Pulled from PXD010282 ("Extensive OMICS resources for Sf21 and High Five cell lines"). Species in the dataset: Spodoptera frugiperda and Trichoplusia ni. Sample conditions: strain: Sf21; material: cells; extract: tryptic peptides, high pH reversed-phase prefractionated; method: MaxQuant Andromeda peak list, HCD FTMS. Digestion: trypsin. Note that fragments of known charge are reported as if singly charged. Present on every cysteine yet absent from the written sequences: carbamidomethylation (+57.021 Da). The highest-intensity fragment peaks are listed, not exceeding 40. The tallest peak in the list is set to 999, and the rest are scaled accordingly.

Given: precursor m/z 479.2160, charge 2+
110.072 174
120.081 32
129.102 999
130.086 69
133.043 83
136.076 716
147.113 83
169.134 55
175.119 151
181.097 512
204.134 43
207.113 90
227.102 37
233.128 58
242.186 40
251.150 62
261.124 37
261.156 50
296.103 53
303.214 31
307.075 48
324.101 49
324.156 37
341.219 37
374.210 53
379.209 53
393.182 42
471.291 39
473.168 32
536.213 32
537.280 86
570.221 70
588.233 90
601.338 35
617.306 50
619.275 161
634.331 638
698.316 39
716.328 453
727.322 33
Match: YCPYAQR [0.95]
Formula: C42H60N12O12S | Precursor mass error: +0.0 ppm | Intensity explained: 33% | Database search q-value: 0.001 | Protein match: Pyrimidodiazepine synthase (LOC118272758, A0A9R0D9G5) | Protein positions: 68-74 | Taxon: Spodoptera frugiperda | Neutral mass: 956.417 Da
Fragment assignments:
  133.043 imm C(cam)
  136.076 imm Y
  175.119 y1
  296.103 a2
  324.101 b2
  537.280 y4
  617.306 y5-NH3
  634.331 y5